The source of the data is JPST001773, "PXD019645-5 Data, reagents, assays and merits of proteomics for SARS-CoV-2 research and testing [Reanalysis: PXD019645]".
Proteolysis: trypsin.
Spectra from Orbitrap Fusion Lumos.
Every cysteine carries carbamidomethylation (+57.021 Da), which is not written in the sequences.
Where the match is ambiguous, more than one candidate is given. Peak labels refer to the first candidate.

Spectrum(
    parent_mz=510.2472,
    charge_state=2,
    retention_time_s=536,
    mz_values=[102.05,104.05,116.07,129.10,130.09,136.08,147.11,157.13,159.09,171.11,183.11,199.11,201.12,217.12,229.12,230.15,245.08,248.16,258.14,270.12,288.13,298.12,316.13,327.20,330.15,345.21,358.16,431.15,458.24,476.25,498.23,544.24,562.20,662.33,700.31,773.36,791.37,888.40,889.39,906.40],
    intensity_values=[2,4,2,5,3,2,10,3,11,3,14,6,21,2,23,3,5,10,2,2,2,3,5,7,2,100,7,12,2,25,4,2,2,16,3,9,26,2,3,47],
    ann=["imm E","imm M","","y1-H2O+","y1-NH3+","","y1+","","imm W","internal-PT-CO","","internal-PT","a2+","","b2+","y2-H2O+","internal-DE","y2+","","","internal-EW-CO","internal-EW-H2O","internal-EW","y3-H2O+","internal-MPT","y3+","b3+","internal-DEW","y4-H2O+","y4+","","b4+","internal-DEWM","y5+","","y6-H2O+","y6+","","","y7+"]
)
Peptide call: LDEWMPTK [firm]
Error: +0.5 ppm; Explained intensity: 91%; Bonds covered: 7 of 7; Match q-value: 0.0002